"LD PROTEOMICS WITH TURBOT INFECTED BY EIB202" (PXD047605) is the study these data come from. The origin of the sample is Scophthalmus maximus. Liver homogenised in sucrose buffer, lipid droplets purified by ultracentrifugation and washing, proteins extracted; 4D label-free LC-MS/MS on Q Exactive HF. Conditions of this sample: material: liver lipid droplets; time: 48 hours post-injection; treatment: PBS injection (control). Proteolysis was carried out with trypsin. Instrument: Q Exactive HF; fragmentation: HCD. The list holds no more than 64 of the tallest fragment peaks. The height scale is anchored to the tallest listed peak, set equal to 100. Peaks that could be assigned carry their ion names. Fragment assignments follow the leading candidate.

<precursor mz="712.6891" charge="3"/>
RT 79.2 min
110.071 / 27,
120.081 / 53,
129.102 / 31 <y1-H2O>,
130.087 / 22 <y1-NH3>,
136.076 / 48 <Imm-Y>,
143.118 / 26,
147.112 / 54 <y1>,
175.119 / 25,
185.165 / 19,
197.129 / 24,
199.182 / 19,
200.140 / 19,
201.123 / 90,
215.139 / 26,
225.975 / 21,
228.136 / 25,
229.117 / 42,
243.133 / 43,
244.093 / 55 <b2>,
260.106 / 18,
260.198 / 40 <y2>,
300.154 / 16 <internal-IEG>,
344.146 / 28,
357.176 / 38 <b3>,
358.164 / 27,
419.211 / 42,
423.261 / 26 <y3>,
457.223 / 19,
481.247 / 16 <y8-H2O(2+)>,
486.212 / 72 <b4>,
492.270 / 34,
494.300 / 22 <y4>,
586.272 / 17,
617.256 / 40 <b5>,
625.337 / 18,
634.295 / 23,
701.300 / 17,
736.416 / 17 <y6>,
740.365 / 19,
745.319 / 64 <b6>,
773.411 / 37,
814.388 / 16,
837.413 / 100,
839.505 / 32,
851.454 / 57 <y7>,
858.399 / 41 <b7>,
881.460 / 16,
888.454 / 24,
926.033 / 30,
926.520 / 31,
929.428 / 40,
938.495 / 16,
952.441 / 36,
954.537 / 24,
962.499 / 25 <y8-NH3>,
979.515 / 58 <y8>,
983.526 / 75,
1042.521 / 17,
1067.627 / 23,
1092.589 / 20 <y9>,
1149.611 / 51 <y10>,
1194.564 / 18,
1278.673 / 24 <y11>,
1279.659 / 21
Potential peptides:
#1 [+57.0215]-ADLEMQIEGLQDELAYLK | favoured